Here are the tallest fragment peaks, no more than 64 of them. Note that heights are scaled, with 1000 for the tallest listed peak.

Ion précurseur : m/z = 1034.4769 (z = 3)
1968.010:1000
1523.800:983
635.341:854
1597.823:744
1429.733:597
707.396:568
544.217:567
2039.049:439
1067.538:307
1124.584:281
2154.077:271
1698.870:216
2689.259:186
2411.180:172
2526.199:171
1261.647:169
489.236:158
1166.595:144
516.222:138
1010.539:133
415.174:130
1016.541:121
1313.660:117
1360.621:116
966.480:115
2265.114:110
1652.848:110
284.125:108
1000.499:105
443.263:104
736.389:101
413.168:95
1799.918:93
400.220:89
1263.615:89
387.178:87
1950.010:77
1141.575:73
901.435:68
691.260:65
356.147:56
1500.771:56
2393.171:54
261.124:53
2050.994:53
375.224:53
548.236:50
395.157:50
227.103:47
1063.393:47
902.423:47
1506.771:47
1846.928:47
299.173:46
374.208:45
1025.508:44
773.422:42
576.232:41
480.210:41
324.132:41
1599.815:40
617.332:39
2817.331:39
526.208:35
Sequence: GPEEYDEQDAPATTPAPAHGGPGPGAASGGLAR, almost certain
Modified residues: none; Molecular formula: C131H197N39O49; Share of listed intensity explained: 50%; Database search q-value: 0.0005; Residues the ladder does not order: G1-E3, P11-A12, P17-A18, P22-R33
Explained peaks: {"1010.539": "y12", "1124.584": "y14", "1261.647": "y15", "1429.733": "y17", "1500.771": "y18", "1597.823": "y19", "1698.870": "y20", "1799.918": "y21", "1968.010": "y23", "2039.049": "y24", "2154.077": "y25", "1141.575": "y26^2", "2411.180": "y27", "2526.199": "y28", "1263.615": "y28^2", "2689.259": "y29", "284.125": "b3", "413.168": "b4", "576.232": "b5", "691.260": "b6", "1063.393": "b9", "1950.010": "y23-H2O", "2265.114": "y26-NH3", "2393.171": "y27-H2O", "395.157": "b4-H2O", "548.236": "a5", "227.103": "internal-PE", "299.173": "internal-GGLA", "356.147": "internal-PEE"}

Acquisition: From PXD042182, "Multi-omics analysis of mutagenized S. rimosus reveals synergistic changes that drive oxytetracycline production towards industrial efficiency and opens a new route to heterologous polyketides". Sample source (organism): Streptomyces rimosus subsp. rimosus. The sample: material: cells. Peptides were produced with trypsin as the protease. Spectrometer: Q Exactive HF. These are deconvoluted peaks, so an ion of higher charge, the precursor included, can appear at its 1+ m/z.